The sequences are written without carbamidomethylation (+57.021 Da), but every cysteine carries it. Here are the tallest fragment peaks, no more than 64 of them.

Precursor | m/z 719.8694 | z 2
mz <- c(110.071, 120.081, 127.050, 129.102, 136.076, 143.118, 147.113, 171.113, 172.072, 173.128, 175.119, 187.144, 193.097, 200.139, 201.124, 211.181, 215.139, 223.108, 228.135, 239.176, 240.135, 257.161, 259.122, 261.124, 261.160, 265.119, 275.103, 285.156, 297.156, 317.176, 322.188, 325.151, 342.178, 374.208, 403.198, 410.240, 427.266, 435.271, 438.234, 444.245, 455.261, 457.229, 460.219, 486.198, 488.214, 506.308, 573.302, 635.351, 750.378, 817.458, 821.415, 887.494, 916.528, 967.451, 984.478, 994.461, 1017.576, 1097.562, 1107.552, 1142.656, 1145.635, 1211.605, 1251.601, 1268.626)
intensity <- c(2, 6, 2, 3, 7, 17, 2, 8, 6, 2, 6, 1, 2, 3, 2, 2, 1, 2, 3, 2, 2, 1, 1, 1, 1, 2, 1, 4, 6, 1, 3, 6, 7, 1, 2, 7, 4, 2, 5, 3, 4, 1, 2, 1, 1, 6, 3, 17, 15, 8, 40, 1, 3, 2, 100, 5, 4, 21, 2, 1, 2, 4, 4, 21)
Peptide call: GIGNIYADEALFR (prob. 99%)
Mods: none
Calculated mass: 1437.7252 Da
Explained intensity: 78%
Bonds covered: 11 of 12
Measured neutral mass: 1437.724 Da
Labelled peaks: 120.08 Imm-F; 136.08 Imm-Y; 143.12 a2; 171.11 b2; 172.07 GN internal; 175.12 y1; 200.14 a3; 228.14 b3; 261.16 LF internal; 285.16 IGN internal; 322.19 y2; 325.15 b4-NH3; 342.18 b4; 427.27 a5; 435.27 y3; 438.23 b5-NH3; 455.26 b5; 506.31 y4; 635.35 y5; 750.38 y6; 821.42 y7; 967.45 y8-NH3; 984.48 y8; 1097.56 y9; 1211.61 y10; 1251.60 y11-NH3; 1268.63 y11

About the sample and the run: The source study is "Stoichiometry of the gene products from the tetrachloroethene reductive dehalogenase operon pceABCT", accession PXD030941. The protease used was trypsin. Acquisition instrument: Orbitrap Exploris 480.